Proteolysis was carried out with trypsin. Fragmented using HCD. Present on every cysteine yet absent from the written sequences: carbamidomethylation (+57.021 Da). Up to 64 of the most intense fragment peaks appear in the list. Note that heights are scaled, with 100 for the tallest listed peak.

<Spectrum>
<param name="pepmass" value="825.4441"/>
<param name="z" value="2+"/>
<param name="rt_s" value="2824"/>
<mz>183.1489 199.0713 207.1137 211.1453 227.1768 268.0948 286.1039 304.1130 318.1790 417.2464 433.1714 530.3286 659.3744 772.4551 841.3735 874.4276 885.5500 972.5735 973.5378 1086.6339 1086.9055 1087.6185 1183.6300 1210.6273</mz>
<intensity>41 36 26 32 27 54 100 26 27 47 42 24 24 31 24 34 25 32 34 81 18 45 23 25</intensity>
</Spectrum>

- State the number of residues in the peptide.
  The peptide is 15 residues long.

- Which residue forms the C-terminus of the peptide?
  That is lysine (K).

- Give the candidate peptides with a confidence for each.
  DTSFINSLIEIVGNK
Conf.: very high

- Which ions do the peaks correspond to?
  199.0713	b2-H2O
227.1768	internal LI
286.1039	b3-H2O
304.1130	b3
318.1790	y3
417.2464	y4
433.1714	b4-H2O
530.3286	y5
659.3744	y6
772.4551	y7
885.5500	y8
972.5735	y9
1086.6339	y10

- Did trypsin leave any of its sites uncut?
  Zero.

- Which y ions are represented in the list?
  y3, y4, y5, y6, y7, y8, y9 and y10.

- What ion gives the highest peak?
  m/z 286.1039 is identified as b3-H2O, representing the first 3 residues (DTS), charge 1+ after loss of water.

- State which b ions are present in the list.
  b3.